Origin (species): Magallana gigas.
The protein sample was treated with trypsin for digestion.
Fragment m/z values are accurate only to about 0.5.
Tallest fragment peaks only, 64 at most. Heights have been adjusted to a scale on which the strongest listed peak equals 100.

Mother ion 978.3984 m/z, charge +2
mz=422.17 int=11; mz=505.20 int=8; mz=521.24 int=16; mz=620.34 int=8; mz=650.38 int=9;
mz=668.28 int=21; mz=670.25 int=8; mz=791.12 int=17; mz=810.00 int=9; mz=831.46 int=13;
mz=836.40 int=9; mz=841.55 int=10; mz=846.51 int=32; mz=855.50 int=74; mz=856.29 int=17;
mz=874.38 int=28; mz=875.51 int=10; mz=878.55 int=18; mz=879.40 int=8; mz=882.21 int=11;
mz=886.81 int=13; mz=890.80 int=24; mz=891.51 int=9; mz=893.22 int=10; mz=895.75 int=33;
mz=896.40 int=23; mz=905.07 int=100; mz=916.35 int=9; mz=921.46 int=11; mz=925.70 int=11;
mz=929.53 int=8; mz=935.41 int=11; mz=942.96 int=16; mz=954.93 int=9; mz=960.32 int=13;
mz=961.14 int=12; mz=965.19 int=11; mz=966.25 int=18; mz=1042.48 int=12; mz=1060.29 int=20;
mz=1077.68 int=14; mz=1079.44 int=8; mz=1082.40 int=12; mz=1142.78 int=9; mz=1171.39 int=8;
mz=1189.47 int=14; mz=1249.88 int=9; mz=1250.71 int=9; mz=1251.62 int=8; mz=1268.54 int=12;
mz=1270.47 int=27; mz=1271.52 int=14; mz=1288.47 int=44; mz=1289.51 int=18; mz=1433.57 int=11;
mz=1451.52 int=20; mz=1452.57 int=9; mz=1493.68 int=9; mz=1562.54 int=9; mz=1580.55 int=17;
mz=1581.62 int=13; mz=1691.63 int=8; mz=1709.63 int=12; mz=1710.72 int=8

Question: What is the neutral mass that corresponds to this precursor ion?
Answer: 1954.782 Da, i.e. (m/z − 1.00728) × 2.

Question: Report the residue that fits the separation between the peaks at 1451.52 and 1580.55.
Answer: That is a gap of 129.03, so it matches glutamate (E) (residue mass 129.04).

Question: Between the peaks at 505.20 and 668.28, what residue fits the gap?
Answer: The spacing comes out at 163.08. That corresponds to tyrosine (Y), residue mass 163.06.

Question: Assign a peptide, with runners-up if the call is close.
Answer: EKGEDEGEGEEVYEEVE
Reliability: confident
Other candidates: none in contention

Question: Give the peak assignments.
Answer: y4 = 505.20 | y5 +Y = 668.28 | y7 +EV = 896.40 | y9 +GE = 1082.40 | y11 +GE = 1268.54 | b8 = 874.38 | b10 +GE = 1060.29 | b11 +E = 1189.47 | b12 +V = 1288.47 | b13 +Y = 1451.52 | b14 +E = 1580.55 | b15 +E = 1709.63 | b15++ = 855.50 | b6-H2O = 670.25 | b11-H2O = 1171.39 | b12-H2O = 1270.47 | b13-H2O = 1433.57 | b14-H2O = 1562.54 | b15-H2O = 1691.63 | b15-H2O++ = 846.51 | b16++ or y16-H2O++ = 905.07 | b8 iso1 = 875.51 | b12 iso1 = 1289.51 | b13 iso1 = 1452.57 | b14 iso1 = 1581.62 | b15 iso1 = 1710.72